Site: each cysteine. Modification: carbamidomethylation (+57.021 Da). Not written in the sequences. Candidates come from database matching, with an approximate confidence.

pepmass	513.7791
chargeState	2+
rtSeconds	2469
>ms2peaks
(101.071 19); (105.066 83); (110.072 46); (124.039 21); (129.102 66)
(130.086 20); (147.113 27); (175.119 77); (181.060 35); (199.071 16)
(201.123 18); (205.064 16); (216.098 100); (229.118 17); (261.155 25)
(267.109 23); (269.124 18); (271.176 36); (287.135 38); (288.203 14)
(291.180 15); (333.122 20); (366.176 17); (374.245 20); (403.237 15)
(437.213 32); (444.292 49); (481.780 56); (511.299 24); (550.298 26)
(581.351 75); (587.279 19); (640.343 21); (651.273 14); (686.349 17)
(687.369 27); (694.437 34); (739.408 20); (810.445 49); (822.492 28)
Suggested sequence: GM(ox)QLHGVLR
Posterior probability: 99%
Molecular formula: C43H75N15O12S; Precursor error: -0.4 ppm; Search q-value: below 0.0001; Organism: Mus musculus
Assigned peaks:
mz,ion
175.119,y1
288.203,y2
444.292,y4
581.351,y5
291.180,y5(2+)
694.437,y6
822.492,y7
205.064,b2
333.122,b3
271.176,y2-NH3
403.237,y7-NH3(2+)
269.124,b3-CH4SO
481.780,precursor-CH4SO(2+)
101.071,Q immonium
110.072,H immonium

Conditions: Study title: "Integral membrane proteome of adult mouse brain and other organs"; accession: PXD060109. Derived from Mus musculus. Recorded for this sample: genotype: wild type; material: lung; extract: integral membrane fraction (carbonate-extracted); time: adult. Protease for the digest: trypsin.